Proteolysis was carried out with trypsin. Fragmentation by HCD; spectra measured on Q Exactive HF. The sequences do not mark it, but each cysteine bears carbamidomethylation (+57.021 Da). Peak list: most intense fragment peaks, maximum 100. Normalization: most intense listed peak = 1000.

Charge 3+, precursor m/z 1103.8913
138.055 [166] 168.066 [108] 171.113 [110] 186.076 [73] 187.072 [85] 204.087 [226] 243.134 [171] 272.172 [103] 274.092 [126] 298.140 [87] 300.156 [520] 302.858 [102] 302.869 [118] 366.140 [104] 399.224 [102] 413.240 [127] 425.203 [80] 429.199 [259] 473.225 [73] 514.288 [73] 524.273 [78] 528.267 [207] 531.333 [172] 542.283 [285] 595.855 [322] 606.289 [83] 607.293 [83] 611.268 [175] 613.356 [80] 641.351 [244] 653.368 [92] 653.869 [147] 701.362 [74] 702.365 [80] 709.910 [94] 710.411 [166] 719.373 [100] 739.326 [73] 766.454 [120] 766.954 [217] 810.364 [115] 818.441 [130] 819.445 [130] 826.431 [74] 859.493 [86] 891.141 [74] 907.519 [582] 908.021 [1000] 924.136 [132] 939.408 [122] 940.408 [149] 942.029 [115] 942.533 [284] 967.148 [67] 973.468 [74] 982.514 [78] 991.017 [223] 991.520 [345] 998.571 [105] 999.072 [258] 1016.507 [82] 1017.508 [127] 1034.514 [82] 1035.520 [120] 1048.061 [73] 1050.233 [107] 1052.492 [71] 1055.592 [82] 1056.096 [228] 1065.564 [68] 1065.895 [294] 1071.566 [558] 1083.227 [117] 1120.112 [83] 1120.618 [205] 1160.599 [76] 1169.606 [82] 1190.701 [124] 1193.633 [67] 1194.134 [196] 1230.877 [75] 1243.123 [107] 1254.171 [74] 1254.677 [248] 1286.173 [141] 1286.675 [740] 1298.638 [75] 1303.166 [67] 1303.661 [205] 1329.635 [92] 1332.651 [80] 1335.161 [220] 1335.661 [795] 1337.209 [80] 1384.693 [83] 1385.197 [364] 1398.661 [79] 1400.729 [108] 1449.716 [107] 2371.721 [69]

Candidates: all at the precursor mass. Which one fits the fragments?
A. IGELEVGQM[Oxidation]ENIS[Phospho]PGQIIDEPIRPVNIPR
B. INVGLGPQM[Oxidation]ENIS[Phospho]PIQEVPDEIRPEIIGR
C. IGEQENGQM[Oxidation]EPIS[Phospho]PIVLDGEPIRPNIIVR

The answer is A, IGELEVGQM[Oxidation]ENIS[Phospho]PGQIIDEPIRPVNIPR.

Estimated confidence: firm, 99%
Peak identities: 272.172 y2+, 531.333 y9++, 1190.701 y10+, 595.855 y10++, 653.368 y11++, 709.910 y12++, 766.454 y13++, 907.519 y16++, 991.017 y17++, 1335.161 y23++, 1384.693 y24++, 171.113 b2+, 300.156 b3+, 413.240 b4+, 542.283 b5+, 641.351 b6+, 826.431 b8+, 973.468 b9+, 1329.635 b12+, 942.029 y17-H3PO4++, 998.571 y18-H3PO4++, 1055.592 y19-H3PO4++, 1120.112 y20-H3PO4++, 1160.599 y20-NH3++, 1193.633 y21-H3PO4++, 1286.173 y23-H3PO4++, 1303.166 y23-CH4SO++, 524.273 b5-H2O+, 1398.661 b13-H3PO4+, 514.288 a5+, 613.356 a6+, 399.224 int. LEVG, 429.199 int. GELE, 653.869 y11++ isotope, 766.954 y13++ isotope, 908.021 y16++ isotope, 991.520 y17++ isotope, 1120.618 y20-H3PO4++ isotope, 1303.661 y23-CH4SO++ isotope